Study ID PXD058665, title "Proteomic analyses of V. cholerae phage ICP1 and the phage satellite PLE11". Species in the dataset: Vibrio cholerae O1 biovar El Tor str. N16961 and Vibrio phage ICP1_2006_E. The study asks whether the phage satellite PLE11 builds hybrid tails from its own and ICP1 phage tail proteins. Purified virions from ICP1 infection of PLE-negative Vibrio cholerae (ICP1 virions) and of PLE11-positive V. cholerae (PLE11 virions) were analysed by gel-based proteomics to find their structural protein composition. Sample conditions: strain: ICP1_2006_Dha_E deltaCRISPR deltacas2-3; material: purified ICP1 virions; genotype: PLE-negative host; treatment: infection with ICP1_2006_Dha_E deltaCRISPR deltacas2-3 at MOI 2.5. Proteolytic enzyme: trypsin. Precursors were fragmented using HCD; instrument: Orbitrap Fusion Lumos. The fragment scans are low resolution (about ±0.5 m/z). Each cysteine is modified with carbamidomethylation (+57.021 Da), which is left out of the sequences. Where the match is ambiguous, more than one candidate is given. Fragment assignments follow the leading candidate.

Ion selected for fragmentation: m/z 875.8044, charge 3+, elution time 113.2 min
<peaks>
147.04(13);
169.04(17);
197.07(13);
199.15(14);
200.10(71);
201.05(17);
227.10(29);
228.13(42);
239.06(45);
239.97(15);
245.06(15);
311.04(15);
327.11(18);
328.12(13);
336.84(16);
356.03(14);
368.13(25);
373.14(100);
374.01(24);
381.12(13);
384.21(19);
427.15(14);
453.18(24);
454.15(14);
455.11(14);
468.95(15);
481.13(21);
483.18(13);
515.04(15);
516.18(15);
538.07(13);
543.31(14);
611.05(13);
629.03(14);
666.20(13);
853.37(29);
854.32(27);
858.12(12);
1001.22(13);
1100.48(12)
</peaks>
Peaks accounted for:
* 147.04 = y1
* 200.10 = a2
* 228.13 = b2
* 327.11 = b3
* 373.14 = y3
* 374.01 = y3 iso1
* 384.21 = b4
* 427.15 = y8++
* 483.18 = b5
* 543.31 = y5
* 853.37 = y8
Sequence: NIVGVTAASIVENEEVFPVNGIPEK [90%]
Mods: none; Calculated monoisotopic mass: 2624.3697 Da; Intensity explained: 42%; Backbone bonds with an ion: 8 of 24; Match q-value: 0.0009; Stretches of unproven order: N1-I2, T6-F17, P18-N20, G21-I22, P23-E24